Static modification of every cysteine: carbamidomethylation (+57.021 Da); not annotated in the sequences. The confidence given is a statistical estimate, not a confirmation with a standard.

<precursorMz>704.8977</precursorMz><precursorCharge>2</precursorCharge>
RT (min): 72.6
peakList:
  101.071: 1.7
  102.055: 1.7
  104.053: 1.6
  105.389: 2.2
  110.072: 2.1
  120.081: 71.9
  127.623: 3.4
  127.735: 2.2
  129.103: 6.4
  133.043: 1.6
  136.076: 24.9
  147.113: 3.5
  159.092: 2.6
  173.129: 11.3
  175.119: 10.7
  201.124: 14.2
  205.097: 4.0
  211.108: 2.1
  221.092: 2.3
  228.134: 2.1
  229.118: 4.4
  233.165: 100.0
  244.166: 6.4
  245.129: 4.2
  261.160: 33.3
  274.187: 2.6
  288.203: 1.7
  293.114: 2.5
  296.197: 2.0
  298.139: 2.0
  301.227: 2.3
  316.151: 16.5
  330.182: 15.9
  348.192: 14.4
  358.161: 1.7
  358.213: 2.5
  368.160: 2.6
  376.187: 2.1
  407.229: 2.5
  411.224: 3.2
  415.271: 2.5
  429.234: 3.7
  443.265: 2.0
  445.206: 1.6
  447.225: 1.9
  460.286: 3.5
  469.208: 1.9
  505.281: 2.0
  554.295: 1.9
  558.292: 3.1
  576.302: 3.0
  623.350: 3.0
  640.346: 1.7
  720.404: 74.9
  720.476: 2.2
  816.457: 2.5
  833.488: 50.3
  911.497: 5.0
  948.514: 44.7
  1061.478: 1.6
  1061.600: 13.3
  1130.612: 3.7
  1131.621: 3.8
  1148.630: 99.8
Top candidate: FISLDLPYSVVR
Conf.: very strong
Competing matches: none found
Mods: none | Precursor error: +3.3 ppm | Protein: CD109 antigen (LOC116299474, A0A6P8I7L3) | Protein positions: 771-782 | Cleavage: one end was not made by the enzyme | Residues whose order the peaks leave open: F1-I2, S9-V10
Peaks accounted for: Imm-F = 120.081; Imm-Y = 136.076; int IS-CO = 173.129; y1 = 175.119; int IS = 201.124; int LD = 229.118; a2 = 233.165; b2 = 261.160; y2 = 274.187; int SLD-H2O = 298.139; int SLD = 316.151; b3-H2O = 330.182; b3 = 348.192; int ISLD = 429.234; b4-H2O = 443.265; int PYSV = 447.225; y4 = 460.286; b5-H2O = 558.292; b5 = 576.302; y5 = 623.350; y6 = 720.404; y7-NH3 = 816.457; y7 = 833.488; y8 = 948.514; y9 = 1061.600; y10-H2O = 1130.612; y10-H2O iso1 = 1131.621; y10 = 1148.630

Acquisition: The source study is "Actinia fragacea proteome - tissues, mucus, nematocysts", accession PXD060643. The specimen is from Actinia fragacea. Sample details: extract: SDT buffer protein extract, trypsin digest. Cleaved with trypsin. MS2 spectra: HCD, acquired on Q Exactive HF.